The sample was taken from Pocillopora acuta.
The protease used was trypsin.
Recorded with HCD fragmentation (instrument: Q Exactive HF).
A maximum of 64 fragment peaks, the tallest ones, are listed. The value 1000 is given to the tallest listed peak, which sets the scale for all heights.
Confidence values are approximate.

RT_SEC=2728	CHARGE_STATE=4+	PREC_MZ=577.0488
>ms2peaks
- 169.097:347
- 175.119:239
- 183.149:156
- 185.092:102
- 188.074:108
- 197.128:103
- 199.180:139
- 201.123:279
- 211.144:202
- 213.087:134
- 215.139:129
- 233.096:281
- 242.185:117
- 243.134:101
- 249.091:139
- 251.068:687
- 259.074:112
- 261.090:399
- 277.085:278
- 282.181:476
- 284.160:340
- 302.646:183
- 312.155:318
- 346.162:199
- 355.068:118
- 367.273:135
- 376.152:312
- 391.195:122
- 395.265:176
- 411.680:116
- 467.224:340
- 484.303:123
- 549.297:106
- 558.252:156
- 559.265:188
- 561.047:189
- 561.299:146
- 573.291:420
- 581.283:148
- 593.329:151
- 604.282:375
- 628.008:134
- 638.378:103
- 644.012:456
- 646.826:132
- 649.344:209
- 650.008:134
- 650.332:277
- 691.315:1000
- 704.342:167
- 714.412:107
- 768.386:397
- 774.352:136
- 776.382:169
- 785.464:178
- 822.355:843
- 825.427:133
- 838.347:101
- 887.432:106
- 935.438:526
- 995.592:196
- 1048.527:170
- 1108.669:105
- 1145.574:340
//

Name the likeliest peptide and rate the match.
M(ox)EVPALIKDFPLLMSHYER, 99%

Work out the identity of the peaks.
169.10 = PA internal | 175.12 = y1 | 183.15 = PL-CO internal | 197.13 = VP internal | 211.14 = PL internal | 213.09 = b2-CH4SO | 242.19 = IK internal | 249.09 = a2 | 259.07 = b2-H2O | 277.09 = b2 | 282.18 = PAL internal | 302.65 = y4++ | 312.16 = b3-CH4SO | 346.16 = y5++ | 376.15 = b3 | 391.20 = KDF internal | 395.27 = PALI internal | 411.68 = y6++ | 467.22 = y3 | 561.05 = prec-CH4SO++++ | 561.30 = prec-CH4SO++++ isotope | 573.29 = y9++ | 593.33 = b6-CH4SO | 604.28 = y4 | 644.01 = y16+++ | 646.83 = y10++ | 691.32 = y5 | 704.34 = y11++ | 768.39 = y12++ | 822.36 = y6 | 935.44 = y7 | 1048.53 = y8 | 1145.57 = y9

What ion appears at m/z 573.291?
At m/z 573.291: y9++, corresponding to the last 9 residues (PLLMSHYER), charge 2+.

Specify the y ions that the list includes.
y1, y3, y4, y5, y6, y7, y8, y9, y10, y11, y12 and y16.

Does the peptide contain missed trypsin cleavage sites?
No cut occurred after K8, so the count is 1.

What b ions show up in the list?
b2 and b3.